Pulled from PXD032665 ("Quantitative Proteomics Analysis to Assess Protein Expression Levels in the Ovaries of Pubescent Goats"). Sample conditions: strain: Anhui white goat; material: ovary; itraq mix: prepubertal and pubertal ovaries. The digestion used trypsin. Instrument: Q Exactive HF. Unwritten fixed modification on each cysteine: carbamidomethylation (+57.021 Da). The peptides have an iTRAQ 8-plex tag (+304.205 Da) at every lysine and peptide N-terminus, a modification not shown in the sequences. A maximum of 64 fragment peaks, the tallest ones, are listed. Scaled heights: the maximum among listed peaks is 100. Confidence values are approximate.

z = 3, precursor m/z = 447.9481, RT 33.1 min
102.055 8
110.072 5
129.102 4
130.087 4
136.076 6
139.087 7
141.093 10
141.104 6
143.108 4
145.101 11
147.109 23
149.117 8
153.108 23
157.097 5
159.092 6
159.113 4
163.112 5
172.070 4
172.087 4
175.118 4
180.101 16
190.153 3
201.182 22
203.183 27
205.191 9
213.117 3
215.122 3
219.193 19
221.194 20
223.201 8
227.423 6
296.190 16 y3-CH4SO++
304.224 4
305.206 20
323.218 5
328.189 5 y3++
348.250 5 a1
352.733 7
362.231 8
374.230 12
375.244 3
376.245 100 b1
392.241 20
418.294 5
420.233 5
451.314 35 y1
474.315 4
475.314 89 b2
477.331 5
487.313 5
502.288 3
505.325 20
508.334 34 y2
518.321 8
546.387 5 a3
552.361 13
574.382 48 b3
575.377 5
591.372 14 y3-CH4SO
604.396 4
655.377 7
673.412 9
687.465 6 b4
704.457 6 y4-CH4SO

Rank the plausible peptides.
AVVLM[+15.9949]GK
Reliability: 99%

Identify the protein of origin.
Large ribosomal subunit protein uL10 (LOC102174301, A0A452FRI0), residues 51 to 57; the same sequence is also encoded elsewhere (other genes: 1).

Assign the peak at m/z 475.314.
At m/z 475.314 the ion is b2, which denotes the first 2 residues (AV), charge 1+.

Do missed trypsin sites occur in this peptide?
No missed cleavages.